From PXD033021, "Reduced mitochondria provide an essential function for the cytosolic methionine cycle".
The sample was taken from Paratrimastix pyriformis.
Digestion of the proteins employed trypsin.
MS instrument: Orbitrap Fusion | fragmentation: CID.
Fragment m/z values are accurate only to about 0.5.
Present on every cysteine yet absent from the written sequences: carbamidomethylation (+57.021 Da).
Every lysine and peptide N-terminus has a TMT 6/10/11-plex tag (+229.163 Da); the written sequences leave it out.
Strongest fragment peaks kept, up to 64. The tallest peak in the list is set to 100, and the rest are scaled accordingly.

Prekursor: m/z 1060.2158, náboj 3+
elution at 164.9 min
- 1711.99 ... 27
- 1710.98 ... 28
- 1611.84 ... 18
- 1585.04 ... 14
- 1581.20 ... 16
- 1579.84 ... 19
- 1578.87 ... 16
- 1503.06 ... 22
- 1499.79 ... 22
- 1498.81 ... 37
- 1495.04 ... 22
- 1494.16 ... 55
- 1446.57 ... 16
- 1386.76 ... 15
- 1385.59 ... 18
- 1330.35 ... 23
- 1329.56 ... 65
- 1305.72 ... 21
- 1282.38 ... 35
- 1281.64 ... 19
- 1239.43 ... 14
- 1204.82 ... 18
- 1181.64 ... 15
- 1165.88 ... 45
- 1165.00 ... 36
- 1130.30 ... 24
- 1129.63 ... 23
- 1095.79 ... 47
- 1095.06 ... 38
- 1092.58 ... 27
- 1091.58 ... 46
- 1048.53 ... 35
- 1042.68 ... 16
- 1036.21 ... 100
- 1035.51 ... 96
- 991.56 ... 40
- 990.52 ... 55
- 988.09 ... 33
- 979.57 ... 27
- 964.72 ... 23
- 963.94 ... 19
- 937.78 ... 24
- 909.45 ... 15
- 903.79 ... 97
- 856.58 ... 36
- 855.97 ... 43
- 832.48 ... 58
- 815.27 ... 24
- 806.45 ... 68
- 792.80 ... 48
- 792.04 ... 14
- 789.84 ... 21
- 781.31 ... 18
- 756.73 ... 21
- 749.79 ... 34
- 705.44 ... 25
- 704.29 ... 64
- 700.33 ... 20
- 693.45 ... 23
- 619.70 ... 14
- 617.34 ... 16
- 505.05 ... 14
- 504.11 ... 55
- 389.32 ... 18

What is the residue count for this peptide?
The peptide has 26 residues.

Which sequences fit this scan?
EQYMQSGQGFILVYTITSAQSLDTLR
Chance of being right: 99%
Runners-up: none in contention

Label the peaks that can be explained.
y(3) 389.32; y(4) 504.11; y(4)+i 505.05; y(5) 617.34; b(10)²⁺ 693.45; y(6) 704.29; y(6)+i 705.44; b(4) 781.31; y(7) 832.48; b(13)²⁺ 855.97; y(8) 903.79; b(5) 909.45; b(14)²⁺ 937.78; b(15)²⁺ 988.09; y(9) 990.52; y(9)+i 991.56; b(7)-H2O or b(16)-H2O²⁺ 1035.51; y(10) 1091.58; y(10)+i 1092.58; b(17)²⁺ 1095.06; b(18)-H2O²⁺ 1129.63; b(8) 1181.64; y(11) 1204.82; b(21)²⁺ 1281.64; y(12) 1305.72; b(10) 1385.59; b(10)+i 1386.76; b(24)²⁺ 1446.57; b(11) 1498.81; b(11)+i 1499.79; b(25)²⁺ 1503.06; b(12) 1611.84; b(13) 1710.98; b(13)+i 1711.99